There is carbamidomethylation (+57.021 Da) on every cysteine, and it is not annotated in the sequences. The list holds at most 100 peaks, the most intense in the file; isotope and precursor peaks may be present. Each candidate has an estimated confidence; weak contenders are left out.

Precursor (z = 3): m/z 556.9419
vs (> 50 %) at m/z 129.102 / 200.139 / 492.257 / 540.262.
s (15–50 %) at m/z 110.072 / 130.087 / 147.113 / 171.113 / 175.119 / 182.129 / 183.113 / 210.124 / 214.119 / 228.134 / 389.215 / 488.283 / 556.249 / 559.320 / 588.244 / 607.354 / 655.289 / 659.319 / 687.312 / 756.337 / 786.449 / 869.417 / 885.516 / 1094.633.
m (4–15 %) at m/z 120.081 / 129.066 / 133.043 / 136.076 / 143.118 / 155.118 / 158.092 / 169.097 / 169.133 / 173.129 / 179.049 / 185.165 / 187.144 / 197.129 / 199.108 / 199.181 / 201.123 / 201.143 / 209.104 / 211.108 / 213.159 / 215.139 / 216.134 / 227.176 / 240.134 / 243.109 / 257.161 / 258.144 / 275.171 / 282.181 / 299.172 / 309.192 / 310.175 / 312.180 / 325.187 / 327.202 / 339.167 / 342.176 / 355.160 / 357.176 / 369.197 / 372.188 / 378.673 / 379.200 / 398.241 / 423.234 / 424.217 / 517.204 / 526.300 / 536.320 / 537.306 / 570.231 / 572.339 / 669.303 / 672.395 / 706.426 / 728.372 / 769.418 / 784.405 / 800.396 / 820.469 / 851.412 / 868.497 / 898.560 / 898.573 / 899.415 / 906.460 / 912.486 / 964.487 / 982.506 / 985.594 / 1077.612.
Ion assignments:
175.119: y1+ +R
312.180: y2+ +H
540.262: y5+ +GGN
655.289: y6+ +D
756.337: y7+ +T
378.673: y7++
869.417: y8+ +L
982.506: y9+ +L
199.108: b2+ +PT
357.176: b4+ +GT
517.204: b5+ +C
588.244: b6+ +A
687.312: b7+ +V
800.396: b8+ +L
158.092: y1-NH3+
851.412: y8-H2O+
964.487: y9-H2O+
339.167: b4-H2O+
570.231: b6-H2O+
669.303: b7-H2O+
171.113: a2+
228.134: a3+
659.319: a7+
110.072: immonium H
133.043: immonium C(cam)
Top candidate: PTGTCAVLLTDGGNHR
Confidence in the match: 99%
Molecular formula: C68H113N23O24S
Precursor mass error: -0.6 ppm
Backbone bonds with an ion: 11 of 15
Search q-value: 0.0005
Observed mass: 1667.804 Da
Order not fixed by the main ion series: P1-T2, G3-T4, G12-N14

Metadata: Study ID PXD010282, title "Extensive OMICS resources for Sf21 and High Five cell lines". The study covers Spodoptera frugiperda and Trichoplusia ni. The sample: strain: Sf21; material: cells; extract: tryptic peptides, high pH reversed-phase prefractionated; method: MaxQuant Andromeda peak list, HCD FTMS. Enzyme: trypsin. Fragment peaks have been charge-reduced to 1+ wherever their charge could be determined.